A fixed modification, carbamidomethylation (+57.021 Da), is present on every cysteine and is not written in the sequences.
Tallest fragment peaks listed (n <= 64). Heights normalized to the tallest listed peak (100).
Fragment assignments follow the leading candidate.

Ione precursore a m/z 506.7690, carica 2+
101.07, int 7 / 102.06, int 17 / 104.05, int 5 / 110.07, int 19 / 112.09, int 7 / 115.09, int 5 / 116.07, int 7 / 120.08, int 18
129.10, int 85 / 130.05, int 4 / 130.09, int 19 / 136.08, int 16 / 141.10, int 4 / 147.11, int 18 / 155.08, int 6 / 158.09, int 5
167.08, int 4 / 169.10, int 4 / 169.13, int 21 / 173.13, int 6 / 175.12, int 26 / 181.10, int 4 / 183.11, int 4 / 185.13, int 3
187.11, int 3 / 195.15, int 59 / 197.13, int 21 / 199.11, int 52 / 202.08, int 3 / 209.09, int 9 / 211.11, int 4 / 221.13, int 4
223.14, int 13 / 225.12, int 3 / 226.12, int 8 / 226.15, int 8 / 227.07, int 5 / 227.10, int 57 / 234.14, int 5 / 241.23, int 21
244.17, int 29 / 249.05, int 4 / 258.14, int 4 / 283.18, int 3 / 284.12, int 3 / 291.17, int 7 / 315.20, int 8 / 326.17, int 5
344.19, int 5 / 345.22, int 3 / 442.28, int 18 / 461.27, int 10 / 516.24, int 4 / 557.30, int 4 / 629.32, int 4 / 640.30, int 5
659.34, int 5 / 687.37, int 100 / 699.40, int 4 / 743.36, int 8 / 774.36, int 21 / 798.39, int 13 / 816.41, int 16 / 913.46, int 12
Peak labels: immonium E = 102.06; y1-H2O = 129.10; y1-NH3 = 130.09; y1 = 147.11; a2 = 169.13; b2 = 197.13; y2 = 234.14; int. LGS = 258.14; int. PEG = 284.12; y3 = 291.17; b3 = 326.17; y7^2 = 344.19; y5 = 461.27; y7 = 687.37; y8-H2O = 798.39; y8 = 816.41; y9 = 913.46
Possible peptides: {"VPEPEGLGSK": 0.99}
Modified residues: none | Chemical formula: C44H73N11O16 | Theoretical neutral mass: 1011.5237 Da | Precursor error: -0.2 ppm | Intensity explained: 41% | Protein: Isoform PLEC-1A of Plectin (Plec, Q9QXS1-3) | Location: 8-17 | Order not fixed by the main ion series: P4-E5, G6-L7

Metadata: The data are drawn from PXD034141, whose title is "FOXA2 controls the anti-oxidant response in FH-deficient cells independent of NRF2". Biological source: Mus musculus. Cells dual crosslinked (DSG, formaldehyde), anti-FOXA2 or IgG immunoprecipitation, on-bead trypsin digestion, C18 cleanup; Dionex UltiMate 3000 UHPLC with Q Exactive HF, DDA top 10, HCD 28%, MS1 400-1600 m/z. Experimental condition: strain: Fh1-/- clone 1 cell line; material: cells; genotype: Fh1 knockout; time: 48 hours culture; extract: RIME immunoprecipitation, on-bead tryptic digest. Digest: trypsin. Instrument: Q Exactive HF; fragmentation: HCD.